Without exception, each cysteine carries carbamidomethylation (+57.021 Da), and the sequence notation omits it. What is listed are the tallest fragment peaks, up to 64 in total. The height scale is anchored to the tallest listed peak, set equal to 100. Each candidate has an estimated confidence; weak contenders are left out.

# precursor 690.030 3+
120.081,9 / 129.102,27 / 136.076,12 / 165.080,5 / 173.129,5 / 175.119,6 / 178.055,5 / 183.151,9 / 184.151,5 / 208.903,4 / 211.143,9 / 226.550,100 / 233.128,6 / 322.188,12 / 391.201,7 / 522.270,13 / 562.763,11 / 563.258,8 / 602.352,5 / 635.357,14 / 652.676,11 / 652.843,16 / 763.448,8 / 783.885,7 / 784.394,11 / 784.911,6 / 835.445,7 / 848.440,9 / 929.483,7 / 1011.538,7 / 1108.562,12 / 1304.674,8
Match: LPYKFDPVDETKLAEFR - 0.99
Mods: none | Theoretical neutral mass: 2067.0677 Da | Backbone bonds with an ion: 9 of 16 | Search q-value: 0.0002 | Source protein: Polyketide synthase-like phosphopantetheine-binding domain-containing protein (FOMPIDRAFT_1026200, S8DLR4) | Residues: 491-507 | Neutral mass: 2067.068 Da | Stretches of unproven order: L1-P2, Y3-K4, F5-D6, P7-V8, D9-T11, A14-E15
Matched peaks: 652.843 -> y11 2+, 635.357 -> y5, 522.270 -> y4, 136.076 -> immonium Y, 322.188 -> y2, 1108.562 -> y9, 784.394 -> y13 2+ isotope, 120.081 -> immonium F, 183.151 -> a2, 211.143 -> b2, 763.448 -> y6, 1304.674 -> y11, 783.885 -> y13 2+, 929.483 -> y15 2+, 175.119 -> y1

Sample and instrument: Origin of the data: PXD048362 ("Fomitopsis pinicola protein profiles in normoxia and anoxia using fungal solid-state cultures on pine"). Source species: Fomitopsis pinicola. Protease used: trypsin. Spectrometer: Orbitrap Exploris 480.